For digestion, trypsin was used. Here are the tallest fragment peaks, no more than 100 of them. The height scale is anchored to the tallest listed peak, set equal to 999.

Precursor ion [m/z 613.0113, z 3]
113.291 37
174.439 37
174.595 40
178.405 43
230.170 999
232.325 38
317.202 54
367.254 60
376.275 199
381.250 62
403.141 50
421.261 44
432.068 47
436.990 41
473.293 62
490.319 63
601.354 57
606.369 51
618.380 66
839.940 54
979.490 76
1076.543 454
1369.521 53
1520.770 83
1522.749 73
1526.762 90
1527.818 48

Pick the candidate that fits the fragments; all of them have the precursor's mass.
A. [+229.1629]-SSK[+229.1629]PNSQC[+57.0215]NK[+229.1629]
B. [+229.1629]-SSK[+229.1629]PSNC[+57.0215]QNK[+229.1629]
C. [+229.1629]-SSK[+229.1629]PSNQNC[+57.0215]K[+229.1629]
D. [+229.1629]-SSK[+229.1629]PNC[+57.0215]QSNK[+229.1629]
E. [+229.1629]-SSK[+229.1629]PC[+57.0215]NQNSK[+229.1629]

B fits best. Matched b and y ions per candidate: 6 for A, 8 for B, 6 for C, 6 for D and 5 for E.

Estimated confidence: near certain
Assignments: cleaved tag = 230.170, y7 = 1076.543, y1 = 376.275, y6 = 979.490, y3 = 618.380, y2 = 490.319, b5++ = 473.293, b3++ = 381.250, y3-NH3 = 601.354, b1 = 317.202, int. NC[+57.0215]Q = 403.141, b4-NH3++ = 421.261